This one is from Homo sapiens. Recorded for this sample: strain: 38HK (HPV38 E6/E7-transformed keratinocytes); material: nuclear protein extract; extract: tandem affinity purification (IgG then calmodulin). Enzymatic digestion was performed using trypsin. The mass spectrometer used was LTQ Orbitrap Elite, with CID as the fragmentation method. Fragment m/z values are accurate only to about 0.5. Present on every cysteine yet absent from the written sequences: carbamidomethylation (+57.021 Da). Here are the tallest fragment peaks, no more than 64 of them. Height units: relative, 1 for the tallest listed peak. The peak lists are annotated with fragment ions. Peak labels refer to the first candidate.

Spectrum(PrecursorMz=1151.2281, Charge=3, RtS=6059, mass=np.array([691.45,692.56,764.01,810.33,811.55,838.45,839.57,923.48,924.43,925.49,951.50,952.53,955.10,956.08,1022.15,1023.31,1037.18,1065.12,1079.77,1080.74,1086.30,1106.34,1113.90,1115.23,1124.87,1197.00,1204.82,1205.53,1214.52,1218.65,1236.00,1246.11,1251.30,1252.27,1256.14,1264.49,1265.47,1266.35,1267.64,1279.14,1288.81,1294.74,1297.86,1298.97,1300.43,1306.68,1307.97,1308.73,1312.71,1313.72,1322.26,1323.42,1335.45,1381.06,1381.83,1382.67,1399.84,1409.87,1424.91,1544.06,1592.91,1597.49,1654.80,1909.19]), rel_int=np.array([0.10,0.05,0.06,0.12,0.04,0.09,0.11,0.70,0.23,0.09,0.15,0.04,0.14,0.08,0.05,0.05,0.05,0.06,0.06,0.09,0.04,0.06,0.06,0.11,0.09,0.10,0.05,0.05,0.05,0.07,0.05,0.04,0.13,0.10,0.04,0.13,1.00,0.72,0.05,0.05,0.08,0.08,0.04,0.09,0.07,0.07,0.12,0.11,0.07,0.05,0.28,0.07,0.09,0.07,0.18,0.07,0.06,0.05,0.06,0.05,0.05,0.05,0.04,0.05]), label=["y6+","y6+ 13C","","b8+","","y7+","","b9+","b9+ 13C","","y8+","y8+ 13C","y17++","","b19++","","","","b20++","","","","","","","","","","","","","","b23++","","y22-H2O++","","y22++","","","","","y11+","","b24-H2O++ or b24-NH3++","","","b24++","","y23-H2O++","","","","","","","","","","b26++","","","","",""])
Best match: SHNTDAALLPCISYPAFALDDEVLFSQTLDK
Estimated confidence: 90%
Also possible: none
Modified residues: only the fixed ones
Monoisotopic mass: 3450.6653 Da
Protein: Phosphorylase b kinase regulatory subunit beta (PHKB, Q93100)
Location: 289-319
Neutral mass: 3450.662 Da
Residues the ladder does not order: S1-L8, P10-Y14, P15-L19, D21-V23, Q27-K31